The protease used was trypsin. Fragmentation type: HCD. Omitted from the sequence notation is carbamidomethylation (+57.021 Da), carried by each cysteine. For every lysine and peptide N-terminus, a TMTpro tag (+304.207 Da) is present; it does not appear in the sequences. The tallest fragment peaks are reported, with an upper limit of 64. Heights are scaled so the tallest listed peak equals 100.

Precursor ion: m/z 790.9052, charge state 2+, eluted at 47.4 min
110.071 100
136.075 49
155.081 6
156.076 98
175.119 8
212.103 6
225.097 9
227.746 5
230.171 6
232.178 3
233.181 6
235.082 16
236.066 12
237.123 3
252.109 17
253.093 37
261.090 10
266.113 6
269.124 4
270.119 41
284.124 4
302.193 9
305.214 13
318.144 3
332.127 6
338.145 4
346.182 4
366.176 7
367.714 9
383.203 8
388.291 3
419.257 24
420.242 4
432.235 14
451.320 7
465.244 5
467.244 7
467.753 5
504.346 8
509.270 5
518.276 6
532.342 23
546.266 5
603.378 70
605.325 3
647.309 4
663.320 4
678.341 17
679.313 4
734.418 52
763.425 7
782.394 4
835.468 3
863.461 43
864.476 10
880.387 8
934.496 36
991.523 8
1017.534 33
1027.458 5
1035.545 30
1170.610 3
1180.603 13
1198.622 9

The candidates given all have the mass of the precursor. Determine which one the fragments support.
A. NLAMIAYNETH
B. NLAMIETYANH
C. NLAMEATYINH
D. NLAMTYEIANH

C - NLAMEATYINH. Looking at matched b and y ions, we get 5 for A, 6 for B, 12 for C and 7 for D.

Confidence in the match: high
Peak assignments: {"immonium H": 110.071, "immonium Y": 136.075, "y1": 156.076, "y2-H2O": 252.109, "y2-NH3": 253.093, "int(ME)": 261.090, "y2": 270.119, "whole tag": 305.214, "int(AME)": 332.127, "y3-NH3": 366.176, "y3": 383.203, "b1": 419.257, "a2": 504.346, "b2": 532.342, "y4": 546.266, "b3": 603.378, "y5": 647.309, "b4": 734.418, "precursor-NH3++": 782.394, "a5": 835.468, "b5": 863.461, "b6": 934.496, "b7-H2O": 1017.534, "b7": 1035.545, "b8-H2O": 1180.603}